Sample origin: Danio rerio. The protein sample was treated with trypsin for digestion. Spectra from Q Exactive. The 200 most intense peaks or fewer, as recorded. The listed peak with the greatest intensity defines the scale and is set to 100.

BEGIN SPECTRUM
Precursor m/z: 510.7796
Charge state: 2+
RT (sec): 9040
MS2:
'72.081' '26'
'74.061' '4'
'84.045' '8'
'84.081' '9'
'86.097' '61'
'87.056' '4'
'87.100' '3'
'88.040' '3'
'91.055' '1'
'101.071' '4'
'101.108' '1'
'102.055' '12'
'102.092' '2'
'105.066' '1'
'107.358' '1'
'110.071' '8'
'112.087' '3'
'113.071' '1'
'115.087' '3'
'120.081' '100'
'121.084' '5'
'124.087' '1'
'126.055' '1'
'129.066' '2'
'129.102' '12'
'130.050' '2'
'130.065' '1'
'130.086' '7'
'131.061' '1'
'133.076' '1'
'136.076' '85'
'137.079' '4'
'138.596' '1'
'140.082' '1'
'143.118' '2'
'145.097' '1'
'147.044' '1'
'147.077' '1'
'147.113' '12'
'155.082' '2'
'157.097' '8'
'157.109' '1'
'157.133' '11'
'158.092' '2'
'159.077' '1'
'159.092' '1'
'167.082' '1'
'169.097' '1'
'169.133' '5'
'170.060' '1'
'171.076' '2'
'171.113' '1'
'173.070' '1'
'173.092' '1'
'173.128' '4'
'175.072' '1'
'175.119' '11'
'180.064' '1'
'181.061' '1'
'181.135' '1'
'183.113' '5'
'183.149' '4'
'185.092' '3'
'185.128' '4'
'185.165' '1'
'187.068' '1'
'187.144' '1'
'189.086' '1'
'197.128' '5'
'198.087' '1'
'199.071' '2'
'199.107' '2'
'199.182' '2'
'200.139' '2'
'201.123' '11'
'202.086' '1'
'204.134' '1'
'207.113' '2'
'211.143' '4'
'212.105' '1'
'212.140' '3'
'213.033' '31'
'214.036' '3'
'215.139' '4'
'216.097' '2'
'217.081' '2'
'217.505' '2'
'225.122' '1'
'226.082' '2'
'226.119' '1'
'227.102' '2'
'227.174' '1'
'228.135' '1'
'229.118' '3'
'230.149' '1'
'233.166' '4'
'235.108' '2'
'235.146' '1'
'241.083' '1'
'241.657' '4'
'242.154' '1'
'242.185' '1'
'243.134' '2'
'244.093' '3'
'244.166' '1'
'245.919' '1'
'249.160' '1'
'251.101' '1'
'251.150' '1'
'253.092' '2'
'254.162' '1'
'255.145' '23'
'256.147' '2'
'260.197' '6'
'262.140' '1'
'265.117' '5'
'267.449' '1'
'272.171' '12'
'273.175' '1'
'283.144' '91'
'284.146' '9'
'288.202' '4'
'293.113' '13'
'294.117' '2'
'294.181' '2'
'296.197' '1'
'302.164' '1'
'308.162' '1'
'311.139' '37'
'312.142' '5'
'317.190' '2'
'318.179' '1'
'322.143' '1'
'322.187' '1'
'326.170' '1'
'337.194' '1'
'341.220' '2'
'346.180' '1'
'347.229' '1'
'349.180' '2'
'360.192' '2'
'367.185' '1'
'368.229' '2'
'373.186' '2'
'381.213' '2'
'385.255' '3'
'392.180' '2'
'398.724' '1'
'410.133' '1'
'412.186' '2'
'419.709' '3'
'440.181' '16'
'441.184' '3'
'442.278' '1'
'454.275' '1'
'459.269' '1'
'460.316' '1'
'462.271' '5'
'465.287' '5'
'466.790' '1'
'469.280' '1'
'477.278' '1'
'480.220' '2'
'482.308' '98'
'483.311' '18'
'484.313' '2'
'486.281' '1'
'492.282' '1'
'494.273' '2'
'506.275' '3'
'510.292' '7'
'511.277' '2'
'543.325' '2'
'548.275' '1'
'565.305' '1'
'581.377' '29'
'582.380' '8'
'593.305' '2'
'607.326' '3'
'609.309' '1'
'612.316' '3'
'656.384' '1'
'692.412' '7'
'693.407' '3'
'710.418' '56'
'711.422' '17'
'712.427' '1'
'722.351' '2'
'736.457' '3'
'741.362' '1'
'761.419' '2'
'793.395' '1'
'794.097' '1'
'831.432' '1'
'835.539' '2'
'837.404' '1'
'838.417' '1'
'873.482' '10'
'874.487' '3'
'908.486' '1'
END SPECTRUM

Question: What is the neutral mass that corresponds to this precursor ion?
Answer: The calculation (m/z − 1.00728) × 2 returns 1019.545 Da.

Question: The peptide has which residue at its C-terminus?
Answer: Arginine, symbol R.

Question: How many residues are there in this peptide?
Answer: Residues: 8.

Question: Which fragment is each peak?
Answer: 72.081 (immonium V); 84.045 (immonium E-H2O); 86.097 (immonium L/I); 87.100 (immonium L/I M+1); 102.055 (immonium E); 112.087 (immonium R-NH3); 120.081 (immonium F); 121.084 (immonium F M+1); 136.076 (immonium Y); 137.079 (immonium Y M+1); 157.109 (y1-H2O); 158.092 (y1-NH3); 169.133 (internal VP-CO); 175.119 (y1); 183.149 (internal PL-CO); 197.128 (internal VP); 201.123 (internal EV-CO); 211.143 (internal PL); 229.118 (internal EV); 241.657 (y4^2+); 254.162 (y2-H2O); 255.145 (y2-NH3); 256.147 (y2-NH3 M+1); 265.117 (internal YE-CO); 272.171 (y2); 273.175 (y2 M+1); 283.144 (a2); 284.146 (a2 M+1); 293.113 (internal YE); 294.117 (internal YE M+1); 308.162 (internal EVP-H2O); 311.139 (b2); 312.142 (b2 M+1); 326.170 (internal EVP); 368.229 (y3-NH3); 385.255 (y3); 392.180 (internal YEV); 412.186 (a3); 440.181 (b3); 441.184 (b3 M+1); 482.308 (y4); 483.311 (y4 M+1); 484.313 (y4 M+2); 581.377 (y5); 582.380 (y5 M+1); 692.412 (y6-H2O); 710.418 (y6); 711.422 (y6 M+1); 712.427 (y6 M+2); 873.482 (y7); 874.487 (y7 M+1)

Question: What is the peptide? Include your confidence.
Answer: FYEVPLPR
Posterior probability: 0.99

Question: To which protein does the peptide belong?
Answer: Titin isoform X1 (ttn.1, A0AC58GHJ4), residues 26378 to 26385.